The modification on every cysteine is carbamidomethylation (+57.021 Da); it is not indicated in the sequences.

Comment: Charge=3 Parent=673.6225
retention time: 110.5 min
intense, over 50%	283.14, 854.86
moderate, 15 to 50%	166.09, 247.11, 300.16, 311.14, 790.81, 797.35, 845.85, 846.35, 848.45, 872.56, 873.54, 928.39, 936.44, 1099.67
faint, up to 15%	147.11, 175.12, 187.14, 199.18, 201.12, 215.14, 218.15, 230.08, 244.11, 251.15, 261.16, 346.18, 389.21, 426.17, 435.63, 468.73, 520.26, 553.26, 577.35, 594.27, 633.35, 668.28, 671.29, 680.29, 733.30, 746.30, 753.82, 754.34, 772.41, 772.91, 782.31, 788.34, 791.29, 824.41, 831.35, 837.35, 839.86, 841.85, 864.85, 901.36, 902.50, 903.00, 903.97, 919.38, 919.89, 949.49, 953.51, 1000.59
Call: YFDSFGDLSSASAIMGNAK with a potassium ion in place of a proton (+37.956 Da) (unlocalised), probability 0.90
Measured neutral mass: 2017.846 Da
Ion assignments: 147.11 is y1 | 201.12 is y2-NH3 | 218.15 is y2 | 283.14 is a2 | 311.14 is b2 | 389.21 is y4 | 426.17 is b3 | 520.26 is y5 | 633.35 is y6 | 671.29 is y14-H2O²⁺ | 680.29 is y14²⁺ | 753.82 is y15²⁺ | 788.34 is y16-H2O²⁺ | 797.35 is y16²⁺ | 845.85 is y17-H2O²⁺ | 846.35 is y17-NH3²⁺ | 854.86 is y17²⁺ | 919.38 is y18-H2O²⁺ | 919.89 is y18-NH3²⁺ | 928.39 is y18²⁺ | 949.49 is y10

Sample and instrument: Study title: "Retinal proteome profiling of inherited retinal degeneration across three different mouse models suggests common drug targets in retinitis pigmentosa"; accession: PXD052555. The sample originates from Mus musculus. Recorded for this sample: material: retina; genotype: Pde6b rd10 homozygous; health: retinitis pigmentosa model; time: postnatal day 38; setting: dark rearing to postnatal day 28, then cyclic light rearing for 9 days; sex: male. Digestion enzyme: trypsin. Data were collected with HCD fragmentation on Q Exactive.